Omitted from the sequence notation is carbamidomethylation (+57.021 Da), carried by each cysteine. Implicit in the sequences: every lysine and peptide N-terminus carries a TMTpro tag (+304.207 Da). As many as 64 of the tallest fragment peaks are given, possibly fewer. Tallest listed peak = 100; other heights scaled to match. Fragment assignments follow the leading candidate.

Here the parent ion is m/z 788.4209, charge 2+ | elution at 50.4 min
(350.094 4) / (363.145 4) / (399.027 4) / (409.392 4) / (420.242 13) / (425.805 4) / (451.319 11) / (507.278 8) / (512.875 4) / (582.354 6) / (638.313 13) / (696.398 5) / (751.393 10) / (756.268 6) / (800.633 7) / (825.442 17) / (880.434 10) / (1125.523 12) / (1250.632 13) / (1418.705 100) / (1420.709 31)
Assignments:
420.242  b1
451.319  y1
507.278  b2
582.354  y2
638.313  b3
696.398  y3
751.393  b4
825.442  y4
880.434  b5
1125.523  b7
Call: DSMIENMK
Assignment confidence: confident, 99%
Other possibilities: nothing close
Elemental formula: C54[13C]14H116N12[15N]4O21S2; Calculated mass: 1574.8293 Da; Matched intensity: 37%; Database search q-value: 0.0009; From protein: General vesicular transport factor p115 (USO1, O60763); Order not shown by the fragments: none

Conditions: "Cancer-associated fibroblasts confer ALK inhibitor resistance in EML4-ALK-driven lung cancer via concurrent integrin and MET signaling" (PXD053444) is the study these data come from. Sample species: Homo sapiens. Sample conditions: run type: fraction series; extract: whole proteome (no phospho-enrichment); tmt channels: vehicle (DMSO) or ALK inhibitor (AL1), monoculture or coculture with fibroblasts, 4 replicates each; fraction: 12. The peptides come from proteins digested with trypsin. Mass spectrometer used: Q Exactive.